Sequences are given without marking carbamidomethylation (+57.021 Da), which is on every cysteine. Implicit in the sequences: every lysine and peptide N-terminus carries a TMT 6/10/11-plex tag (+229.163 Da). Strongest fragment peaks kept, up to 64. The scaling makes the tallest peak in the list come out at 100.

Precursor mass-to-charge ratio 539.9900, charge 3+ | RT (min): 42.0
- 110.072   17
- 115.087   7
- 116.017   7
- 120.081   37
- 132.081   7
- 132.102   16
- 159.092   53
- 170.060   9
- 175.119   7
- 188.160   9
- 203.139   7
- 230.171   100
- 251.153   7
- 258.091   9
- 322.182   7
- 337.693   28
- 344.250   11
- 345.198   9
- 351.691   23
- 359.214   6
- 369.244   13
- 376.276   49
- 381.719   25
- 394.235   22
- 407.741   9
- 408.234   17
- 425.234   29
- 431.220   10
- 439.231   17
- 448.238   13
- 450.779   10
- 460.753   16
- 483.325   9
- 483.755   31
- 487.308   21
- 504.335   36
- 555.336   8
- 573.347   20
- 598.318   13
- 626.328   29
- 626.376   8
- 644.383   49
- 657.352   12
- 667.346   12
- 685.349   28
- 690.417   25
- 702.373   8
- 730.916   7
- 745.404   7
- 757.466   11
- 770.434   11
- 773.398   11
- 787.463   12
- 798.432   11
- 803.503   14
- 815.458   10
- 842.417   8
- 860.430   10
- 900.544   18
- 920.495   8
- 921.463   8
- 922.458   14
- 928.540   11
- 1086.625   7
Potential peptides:
1. DRNSILWQK: near certain
Mass error: +4.8 ppm | Intensity explained: 43% | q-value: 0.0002 | Taxon: Mus musculus | Measured neutral mass: 1616.948 Da
Fragment ions: tag ion = 230.171 | W immonium = 159.092 | y1 = 376.276 | y2 = 504.335 | b4-NH3 = 685.349 | y3 = 690.417 | b4^2 = 351.691 | y2-NH3 = 487.308 | a6 = 900.544 | b5^2 = 408.234 | y4 = 803.503 | b3-NH3 = 598.318 | a5 = 787.463 | b6 = 928.540 | b5-NH3 = 798.432 | b5 = 815.458 | b1 = 345.198 | b4 = 702.373 | b2^2 = 251.153

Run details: organism=Mus musculus. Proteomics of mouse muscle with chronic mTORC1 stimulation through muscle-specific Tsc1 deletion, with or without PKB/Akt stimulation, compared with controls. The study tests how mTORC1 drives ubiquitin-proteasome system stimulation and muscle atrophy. The sample: material: skeletal muscle. Proteins were digested with trypsin. The peptides were measured on Q Exactive HF.